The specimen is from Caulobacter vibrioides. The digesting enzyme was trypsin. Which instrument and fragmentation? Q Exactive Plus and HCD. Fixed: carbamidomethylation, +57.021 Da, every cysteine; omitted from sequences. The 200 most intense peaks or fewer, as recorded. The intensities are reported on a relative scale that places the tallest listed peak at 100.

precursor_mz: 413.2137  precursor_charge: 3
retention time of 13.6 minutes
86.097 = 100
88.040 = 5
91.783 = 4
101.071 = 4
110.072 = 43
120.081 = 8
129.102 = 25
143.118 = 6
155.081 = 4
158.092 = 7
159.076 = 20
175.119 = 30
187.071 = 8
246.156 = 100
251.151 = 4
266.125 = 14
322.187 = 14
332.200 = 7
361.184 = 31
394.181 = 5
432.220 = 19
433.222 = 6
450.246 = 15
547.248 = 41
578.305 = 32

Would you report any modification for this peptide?
No reportable modification.

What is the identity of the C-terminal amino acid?
R, arginine.

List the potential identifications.
ALHQAGLDADAR (0.99)

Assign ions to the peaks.
86.097 is imm. L/I | 88.040 is imm. D | 101.071 is imm. Q | 110.072 is imm. H | 158.092 is y1-NH3 | 159.076 is internal-DA-CO | 175.119 is y1 | 187.071 is internal-DA | 246.156 is y2 | 251.151 is internal-LH | 266.125 is internal-HQ | 322.187 is b3 | 361.184 is y3 | 394.181 is internal-HQAG | 432.220 is y4 | 433.222 is y4+i | 450.246 is b4 | 547.248 is y5 | 578.305 is b6

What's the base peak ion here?
For m/z 86.097, the assignment is imm. L/I: the immonium ion of leucine or isoleucine.

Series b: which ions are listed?
b3, b4 and b6.

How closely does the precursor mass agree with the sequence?
The calculated m/z is 413.2143, so the error is -1.5 ppm.